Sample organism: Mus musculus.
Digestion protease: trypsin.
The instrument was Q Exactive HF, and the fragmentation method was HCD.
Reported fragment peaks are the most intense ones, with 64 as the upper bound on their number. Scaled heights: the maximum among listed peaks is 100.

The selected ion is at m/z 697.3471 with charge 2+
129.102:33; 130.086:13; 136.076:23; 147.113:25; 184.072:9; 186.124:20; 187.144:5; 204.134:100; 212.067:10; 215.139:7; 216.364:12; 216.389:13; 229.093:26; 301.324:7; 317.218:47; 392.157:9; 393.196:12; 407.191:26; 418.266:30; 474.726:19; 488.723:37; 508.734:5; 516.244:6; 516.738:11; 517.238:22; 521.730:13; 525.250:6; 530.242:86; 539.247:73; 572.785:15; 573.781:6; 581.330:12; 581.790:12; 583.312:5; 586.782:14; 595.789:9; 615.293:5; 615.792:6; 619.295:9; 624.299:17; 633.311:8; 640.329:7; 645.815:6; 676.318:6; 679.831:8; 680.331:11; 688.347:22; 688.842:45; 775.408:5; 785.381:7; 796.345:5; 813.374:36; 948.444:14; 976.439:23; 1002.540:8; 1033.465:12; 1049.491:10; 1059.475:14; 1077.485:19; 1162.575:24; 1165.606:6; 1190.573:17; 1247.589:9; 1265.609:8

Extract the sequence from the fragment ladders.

The uncharged mass of the precursor at m/z 697.3471 (2+) is 1392.680 Da.

y series, read from the C-terminus, beginning at water plus a proton (19.018):
y1 147.113: +128.095 = K
y2 204.134: +57.021 = G
y3 317.218: +113.084 = L/I
y4 418.266: +101.048 = T
y5 581.330: +163.064 = Y
y7 775.408: +194.078 = a gap (could be G + H, in either order)
y9 1002.540: +227.132 = a gap (could be A + R, or L/I + N, or Q + V, in either order)
y10 1165.606: +163.066 = Y
From: last y ion; to: whole peptide (MH+); difference: 228.08 = a gap (could be M + P, or N + N, in either order)

b ladder, starting at 1.007 for a proton, read from the N-terminus:
b2 229.093: +228.086 = a gap (could be M + P, or N + N, in either order)
b3 392.157: +163.064 = Y
b5 619.295: +227.138 = a gap (could be A + R, or L/I + N, or Q + V, in either order)
b6 676.318: +57.023 = G
b7 813.374: +137.056 = H
b8 976.439: +163.065 = Y
b9 1077.485: +101.046 = T
b10 1190.573: +113.088 = L/I
b11 1247.589: +57.016 = G
Last b -> MH+ - H2O (whole peptide): 128.09 = K

Result: [gap 228.086]Y[gap 227.138]GHYTLGK, incomplete where a mass is shown. Read L as L or I.

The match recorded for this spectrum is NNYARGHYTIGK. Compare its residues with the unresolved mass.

- NN: calculated 228.086, observed 228.086
- AR: calculated 227.138, observed 227.138
Its calculated mass is 1392.690 Da, and the precursor gives 1392.680.

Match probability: 0.90
Marked peaks: 129.102: y1-H2O+, 130.086: y1-NH3+, 136.076: imm(Y), 147.113: y1+, 186.124: y2-H2O+, 187.144: internal-TI-CO, 204.134: y2+, 212.067: b2-NH3+, 215.139: internal-TI, 229.093: b2+, 317.218: y3+, 392.157: b3+, 407.191: b7++, 418.266: y4+, 488.723: b8++, 530.242: b9-H2O++, 539.247: b9++, 581.330: y5+, 583.312: y10++, 586.782: b10-H2O++, 595.789: b10++, 615.293: b11-H2O++, 615.792: b11-NH3++, 619.295: b5+, 624.299: b11++, 640.329: y11++, 676.318: b6+, 688.347: parent-H2O++, 688.842: parent-NH3++, 775.408: y7+, 785.381: a7+, 796.345: b7-NH3+, 813.374: b7+, 948.444: a8+, 976.439: b8+, 1002.540: y9+, 1049.491: a9+, 1059.475: b9-H2O+, 1077.485: b9+, 1162.575: a10+, 1165.606: y10+, 1190.573: b10+, 1247.589: b11+